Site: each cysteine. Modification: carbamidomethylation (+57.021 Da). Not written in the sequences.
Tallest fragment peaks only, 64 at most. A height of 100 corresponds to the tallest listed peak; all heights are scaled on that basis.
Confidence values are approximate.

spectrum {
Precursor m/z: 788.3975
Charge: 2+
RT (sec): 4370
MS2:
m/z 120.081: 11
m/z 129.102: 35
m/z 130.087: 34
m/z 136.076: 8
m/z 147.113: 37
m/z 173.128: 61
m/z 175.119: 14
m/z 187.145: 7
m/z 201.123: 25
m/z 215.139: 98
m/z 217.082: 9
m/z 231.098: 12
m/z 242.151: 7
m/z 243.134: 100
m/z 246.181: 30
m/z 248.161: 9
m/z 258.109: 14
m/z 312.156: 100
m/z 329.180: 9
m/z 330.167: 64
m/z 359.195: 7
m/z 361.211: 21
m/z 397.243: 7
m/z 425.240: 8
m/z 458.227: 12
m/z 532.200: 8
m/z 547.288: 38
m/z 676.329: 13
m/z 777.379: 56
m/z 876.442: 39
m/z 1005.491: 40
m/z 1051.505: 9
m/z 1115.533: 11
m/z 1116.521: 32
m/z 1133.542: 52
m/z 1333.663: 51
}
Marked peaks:
129.10: y1-H2O
130.09: y1-NH3
147.11: y1
173.13: internal-SI-CO
201.12: internal-SI
215.14: a2
217.08: internal-ES
231.10: internal-TE
242.15: internal-IQ
243.13: b2
246.18: y2
258.11: internal-QE
312.16: b3-H2O
329.18: internal-SIQ
330.17: b3
361.21: y3
425.24: b4-H2O
458.23: internal-ESIQ
547.29: y4
676.33: y5
777.38: y6
876.44: y7
1005.49: y8
1115.53: y9-H2O
1116.52: y9-NH3
1133.54: y9
1333.66: y11
Best match: IESIQEVTEWDVK (prob. 99%)
Modifications: none
Theoretical neutral mass: 1574.7828 Da
Mass error: -1.5 ppm
Explained intensity: 93%
Bond coverage: 11 of 12
Neutral mass: 1574.780 Da

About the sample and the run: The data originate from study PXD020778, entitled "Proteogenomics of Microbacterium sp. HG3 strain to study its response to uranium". Origin (species): Microbacterium sp. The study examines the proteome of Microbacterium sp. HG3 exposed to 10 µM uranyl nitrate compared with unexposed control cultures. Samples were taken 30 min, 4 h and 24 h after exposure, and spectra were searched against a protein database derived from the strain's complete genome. Sample conditions: strain: HG3. The protein sample was treated with trypsin for digestion. The instrument used was Q Exactive HF.